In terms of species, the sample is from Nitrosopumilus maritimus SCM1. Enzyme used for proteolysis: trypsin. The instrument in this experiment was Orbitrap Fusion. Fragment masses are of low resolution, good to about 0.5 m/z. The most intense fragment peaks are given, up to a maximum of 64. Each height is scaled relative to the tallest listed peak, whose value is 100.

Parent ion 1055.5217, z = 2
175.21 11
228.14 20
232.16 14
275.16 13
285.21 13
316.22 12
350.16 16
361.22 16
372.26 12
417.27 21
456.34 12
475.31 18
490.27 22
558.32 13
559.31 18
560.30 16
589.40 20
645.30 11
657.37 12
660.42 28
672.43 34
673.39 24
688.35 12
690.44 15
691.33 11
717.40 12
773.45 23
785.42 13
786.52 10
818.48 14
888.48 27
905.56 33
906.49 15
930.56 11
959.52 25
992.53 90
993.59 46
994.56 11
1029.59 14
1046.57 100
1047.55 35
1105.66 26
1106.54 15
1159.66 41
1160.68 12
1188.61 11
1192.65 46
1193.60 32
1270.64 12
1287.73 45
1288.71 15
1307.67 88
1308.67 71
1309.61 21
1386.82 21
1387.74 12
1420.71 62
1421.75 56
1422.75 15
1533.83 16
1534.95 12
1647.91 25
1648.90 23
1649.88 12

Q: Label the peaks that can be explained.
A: y1 175.21; y2 232.16; y3 361.22; y4 490.27; y6 717.40; y7 818.48; y8 905.56; y9 992.53; y10 1105.66; y11 1192.65; y12 1307.67; y13 1420.71; y14 1533.83; y15 1647.91; b3 350.16; b6 690.44; y8-NH3 888.48; b2-H2O 275.16; b5-H2O 559.31; b6-H2O 672.43; b7-H2O 785.42; b11-NH3 1188.61; precursor-H2O++ 1046.57; y8 13C 906.49; y9 13C 993.59; y10 13C 1106.54; y11 13C 1193.60; y12 13C 1308.67; y13 13C 1421.75; y14 13C 1534.95; y15 13C 1648.90

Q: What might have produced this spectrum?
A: EYGINLLDSISSTNIEEGR [99%]

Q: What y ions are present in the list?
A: y1, y2, y3, y4, y6, y7, y8, y9, y10, y11, y12, y13, y14 and y15.

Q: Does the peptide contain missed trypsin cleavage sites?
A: None.